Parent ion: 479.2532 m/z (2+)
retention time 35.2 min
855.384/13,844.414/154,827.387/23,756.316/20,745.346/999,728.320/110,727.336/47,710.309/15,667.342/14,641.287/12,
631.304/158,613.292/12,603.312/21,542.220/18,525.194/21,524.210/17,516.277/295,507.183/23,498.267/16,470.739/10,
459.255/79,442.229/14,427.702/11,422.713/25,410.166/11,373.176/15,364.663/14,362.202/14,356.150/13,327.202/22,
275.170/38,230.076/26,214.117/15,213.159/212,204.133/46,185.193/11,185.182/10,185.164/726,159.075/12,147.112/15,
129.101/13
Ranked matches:
- LVNDGPSAGK (99%)
PTMs: none
Monoisotopic mass: 956.4927 Da
Error: -0.9 ppm
Cleavages seen: 9 of 9
Neutral mass: 956.492 Da
Residues whose order the peaks leave open: none
Ions assigned: 129.101 -> y1-H2O, 147.112 -> y1, 159.075 -> int(SA), 185.164 -> a2, 204.133 -> y2, 213.159 -> b2, 214.117 -> int(VN), 230.076 -> int(ND), 275.170 -> y3, 327.202 -> b3, 362.202 -> y4, 364.663 -> y8-NH3²⁺, 373.176 -> y8²⁺, 422.713 -> y9²⁺, 442.229 -> b4, 459.255 -> y5, 470.739 -> prec-NH3²⁺, 498.267 -> y6-H2O, 516.277 -> y6, 613.292 -> y7-H2O, 631.304 -> y7, 727.336 -> y8-H2O, 728.320 -> y8-NH3, 745.346 -> y8, 827.387 -> y9-NH3, 844.414 -> y9

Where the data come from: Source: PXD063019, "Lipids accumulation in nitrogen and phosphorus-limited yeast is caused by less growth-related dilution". The study covers Yarrowia lipolytica and Rhodotorula toruloides. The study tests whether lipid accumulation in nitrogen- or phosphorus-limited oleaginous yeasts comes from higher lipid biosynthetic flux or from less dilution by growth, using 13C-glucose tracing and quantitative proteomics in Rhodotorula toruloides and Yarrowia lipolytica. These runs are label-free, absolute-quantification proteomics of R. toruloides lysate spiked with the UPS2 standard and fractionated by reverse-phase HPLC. The sample: strain: IFO0880; material: cells; method: label-free data-dependent acquisition, Orbitrap Fusion Lumos. The protein sample was treated with trypsin for digestion. The fragmentation method was HCD.